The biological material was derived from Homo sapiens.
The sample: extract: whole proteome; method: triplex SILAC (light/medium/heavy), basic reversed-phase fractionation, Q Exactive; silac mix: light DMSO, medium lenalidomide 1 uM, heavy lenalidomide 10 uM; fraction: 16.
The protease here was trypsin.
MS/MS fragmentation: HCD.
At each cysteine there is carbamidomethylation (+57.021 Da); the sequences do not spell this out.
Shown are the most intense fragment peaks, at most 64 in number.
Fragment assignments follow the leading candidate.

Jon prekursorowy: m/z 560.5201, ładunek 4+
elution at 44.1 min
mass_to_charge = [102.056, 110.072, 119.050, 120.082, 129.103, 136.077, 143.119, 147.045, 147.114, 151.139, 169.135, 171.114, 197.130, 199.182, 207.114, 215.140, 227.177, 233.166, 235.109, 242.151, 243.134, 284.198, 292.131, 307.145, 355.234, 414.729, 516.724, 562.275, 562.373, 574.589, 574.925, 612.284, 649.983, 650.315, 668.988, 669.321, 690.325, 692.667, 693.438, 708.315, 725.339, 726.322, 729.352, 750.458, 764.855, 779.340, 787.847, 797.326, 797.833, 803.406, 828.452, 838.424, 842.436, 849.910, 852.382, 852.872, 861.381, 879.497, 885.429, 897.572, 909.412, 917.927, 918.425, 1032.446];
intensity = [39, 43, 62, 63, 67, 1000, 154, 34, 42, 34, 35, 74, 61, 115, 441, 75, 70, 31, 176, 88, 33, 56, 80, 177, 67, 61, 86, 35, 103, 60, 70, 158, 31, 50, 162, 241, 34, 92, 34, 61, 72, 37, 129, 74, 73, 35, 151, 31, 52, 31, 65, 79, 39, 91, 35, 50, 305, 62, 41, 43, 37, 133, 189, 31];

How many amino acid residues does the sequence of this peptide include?
Length: 19 residues.

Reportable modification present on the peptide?
No, there is none to report.

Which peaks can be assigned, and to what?
147.114 = y1; 307.145 = y2; 1032.446 = y8; 516.724 = y8²⁺; 787.847 = y13²⁺; 861.381 = y14²⁺; 574.589 = y14³⁺; 917.927 = y15²⁺; 612.284 = y15³⁺; 649.983 = y16³⁺; 668.988 = y17³⁺; 692.667 = y18³⁺; 235.109 = b2; 292.131 = b3; 129.103 = y1-H2O; 779.340 = y13-NH3²⁺; 852.382 = y14-H2O²⁺; 852.872 = y14-NH3²⁺; 909.412 = y15-NH3²⁺; 207.114 = a2; 143.119 = GL-CO internal; 171.114 = GL internal; 199.182 = LL-CO internal; 227.177 = LL internal; 242.151 = AGL internal; 284.198 = GLL internal; 355.234 = AGLL internal; 110.072 = immonium H; 120.082 = immonium F; 136.077 = immonium Y; 574.925 = y14³⁺ isotope; 650.315 = y16³⁺ isotope; 669.321 = y17³⁺ isotope; 918.425 = y15²⁺ isotope

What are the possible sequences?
{"YAGLLFSSRPDAHDRMDCK": "99%"}

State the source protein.
DNA polymerase delta catalytic subunit (POLD1, P28340), residues 809 to 827.

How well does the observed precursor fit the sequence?
Expected m/z 560.5150; deviation +9.0 ppm.

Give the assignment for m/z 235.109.
Peak at m/z 235.109, assigned b2: the first 2 residues (YA), charge 1+.